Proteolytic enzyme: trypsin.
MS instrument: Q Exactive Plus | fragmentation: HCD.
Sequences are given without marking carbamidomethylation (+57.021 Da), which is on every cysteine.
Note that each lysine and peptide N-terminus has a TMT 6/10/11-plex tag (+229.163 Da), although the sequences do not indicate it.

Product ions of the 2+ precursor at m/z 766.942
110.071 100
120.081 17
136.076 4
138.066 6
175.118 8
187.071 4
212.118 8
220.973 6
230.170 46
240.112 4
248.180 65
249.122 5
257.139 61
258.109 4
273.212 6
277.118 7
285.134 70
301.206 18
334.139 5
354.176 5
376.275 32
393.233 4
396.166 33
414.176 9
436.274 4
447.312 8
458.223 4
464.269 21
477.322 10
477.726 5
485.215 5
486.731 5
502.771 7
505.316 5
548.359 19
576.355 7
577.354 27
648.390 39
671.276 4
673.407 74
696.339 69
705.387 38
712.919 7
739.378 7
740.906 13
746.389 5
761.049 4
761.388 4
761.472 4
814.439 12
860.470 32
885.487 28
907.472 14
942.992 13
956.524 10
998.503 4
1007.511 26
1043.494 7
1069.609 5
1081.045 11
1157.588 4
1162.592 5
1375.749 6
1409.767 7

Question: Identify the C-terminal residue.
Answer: Lysine, i.e. K.

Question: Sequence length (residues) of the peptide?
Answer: The peptide is 10 residues long.

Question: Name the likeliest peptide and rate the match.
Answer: AYLAPDPAEK (prob. 0.99)

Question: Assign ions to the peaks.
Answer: 136.08 (Y immonium) | 230.17 (intact tag) | 273.21 (a1) | 301.21 (b1) | 376.28 (y1) | 436.27 (a2) | 464.27 (b2) | 505.32 (y2) | 576.36 (y3) | 577.35 (b3) | 648.39 (b4) | 673.41 (y4) | 860.47 (b6) | 885.49 (y6) | 956.52 (y7) | 1069.61 (y8)

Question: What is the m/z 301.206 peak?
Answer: The peak at m/z 301.206 is b1: the first residue (A), charge 1+.